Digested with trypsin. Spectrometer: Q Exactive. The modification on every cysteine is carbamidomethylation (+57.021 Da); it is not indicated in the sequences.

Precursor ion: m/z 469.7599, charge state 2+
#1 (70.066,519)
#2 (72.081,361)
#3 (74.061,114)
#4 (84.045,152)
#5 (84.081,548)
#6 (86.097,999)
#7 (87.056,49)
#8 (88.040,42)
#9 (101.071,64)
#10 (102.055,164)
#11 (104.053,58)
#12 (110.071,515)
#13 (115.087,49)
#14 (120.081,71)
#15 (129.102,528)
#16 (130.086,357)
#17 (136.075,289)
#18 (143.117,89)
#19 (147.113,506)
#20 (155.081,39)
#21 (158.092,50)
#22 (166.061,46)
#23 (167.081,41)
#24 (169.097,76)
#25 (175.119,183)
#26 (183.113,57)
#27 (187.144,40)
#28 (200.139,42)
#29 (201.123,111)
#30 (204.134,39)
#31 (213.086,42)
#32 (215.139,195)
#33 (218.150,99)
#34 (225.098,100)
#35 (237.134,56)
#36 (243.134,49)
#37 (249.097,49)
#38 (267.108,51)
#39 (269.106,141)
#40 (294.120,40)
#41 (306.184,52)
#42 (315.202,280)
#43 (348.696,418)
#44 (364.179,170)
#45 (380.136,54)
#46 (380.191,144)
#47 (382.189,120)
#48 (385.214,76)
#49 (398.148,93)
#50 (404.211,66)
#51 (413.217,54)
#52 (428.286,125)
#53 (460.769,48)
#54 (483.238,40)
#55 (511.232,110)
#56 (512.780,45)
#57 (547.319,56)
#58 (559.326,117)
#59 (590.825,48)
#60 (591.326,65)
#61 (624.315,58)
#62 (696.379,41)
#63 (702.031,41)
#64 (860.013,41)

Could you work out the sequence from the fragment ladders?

The uncharged mass of the precursor at m/z 469.7599 (2+) is 937.505 Da.

y ions: C-terminus first, starting mass water plus a proton (19.018):
y1 147.113: +128.095 = K
y2 218.150: +71.037 = A
y3 315.202: +97.052 = P
y4 428.286: +113.084 = L/I
y5 559.326: +131.040 = M
y6 696.379: +137.053 = H
Delta mass, final y ion to intact peptide (MH+): 242.13 = perhaps E + L/I, or K + N (order unknown)

b ladder, starting at 1.007 for a proton, read from the N-terminus:
b2 243.134: +242.127 = perhaps E + L/I, or K + N (order unknown)
b3 380.191: +137.057 = H
b4 511.232: +131.041 = M
b5 624.315: +113.083 = L/I
Taking water and the last b ion from MH+ leaves 296.19 = residues not identified by this step

The steps fix <242.127>HMLPAK, where a mass stands for residues that they leave open. Mass does not tell L from I, so L stands for either.

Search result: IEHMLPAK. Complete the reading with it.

IE weighs 242.127, for the gap of 242.127.
The peptide's calculated mass is 937.506 Da.

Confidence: 0.99
Fragment ions:
y1	147.11
y2	218.15
y3	315.20
y4	428.29
y5	559.33
y6	696.38
y6^2	348.70
y7^2	413.22
b2	243.13
b3	380.19
b4	511.23
b5	624.32
y1-H2O	129.10
y1-NH3	130.09
y2-H2O	200.14
y2-NH3	201.12
y7-H2O^2	404.21
a2	215.14
a4	483.24
int. PA	169.10
int. EH-H2O	249.10
int. EH	267.11
int. HM	269.11
int. EHM-H2O	380.14
int. HML	382.19
int. EHM	398.15
immonium P	70.07
immonium E-H2O	84.05
immonium K-NH3	84.08
immonium L/I	86.10
immonium E	102.06
immonium M	104.05
immonium H	110.07